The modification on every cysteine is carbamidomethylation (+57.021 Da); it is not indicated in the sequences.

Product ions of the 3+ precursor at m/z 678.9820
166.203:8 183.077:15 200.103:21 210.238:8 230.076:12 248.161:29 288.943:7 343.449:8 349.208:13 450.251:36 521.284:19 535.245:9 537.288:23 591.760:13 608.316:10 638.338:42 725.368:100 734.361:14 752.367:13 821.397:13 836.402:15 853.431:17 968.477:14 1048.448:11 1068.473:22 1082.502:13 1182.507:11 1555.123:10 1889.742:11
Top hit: AQIHASGSSNDNQSTSTTTK, almost certain, 99%
Chemical formula: C79H131N27O36
Theoretical neutral mass: 2033.9250 Da
Mass error: -0.4 ppm
Cleavages seen: 13 of 19
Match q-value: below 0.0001
Source protein: Glutathione S-transferase C-terminal domain-containing protein homolog (LOC113508878, A0A7E5X3N4)
Location: 276-295
Organism: Trichoplusia ni
Neutral mass: 2033.924 Da
Peak assignments: 183.077 [b2-NH3+], 200.103 [b2+], 230.076 [ND internal], 248.161 [y2+], 349.208 [y3+], 450.251 [b4+], 521.284 [b5+], 537.288 [y5+], 591.760 [b12++], 608.316 [b6+], 638.338 [y6+], 725.368 [y7+], 734.361 [b8-H2O+], 752.367 [b8+], 821.397 [b9-H2O+], 836.402 [y8-NH3+], 853.431 [y8+], 1068.473 [b11+], 1082.502 [y10+], 1182.507 [b12+]

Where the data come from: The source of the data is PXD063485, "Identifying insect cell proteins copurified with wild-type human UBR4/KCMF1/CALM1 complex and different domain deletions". Sample species: Trichoplusia ni. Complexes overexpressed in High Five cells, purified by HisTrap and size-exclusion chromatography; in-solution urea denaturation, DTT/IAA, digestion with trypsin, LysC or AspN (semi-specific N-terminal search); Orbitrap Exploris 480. Conditions of this sample: strain: High Five cells; material: purified recombinant human UBR4/KCMF1/CALM1 complex with copurified insect proteins; extract: HisTrap affinity and size-exclusion purification. For digestion, trypsin was used. The peptide ions were fragmented by HCD; the mass spectrometer was Orbitrap Exploris 480.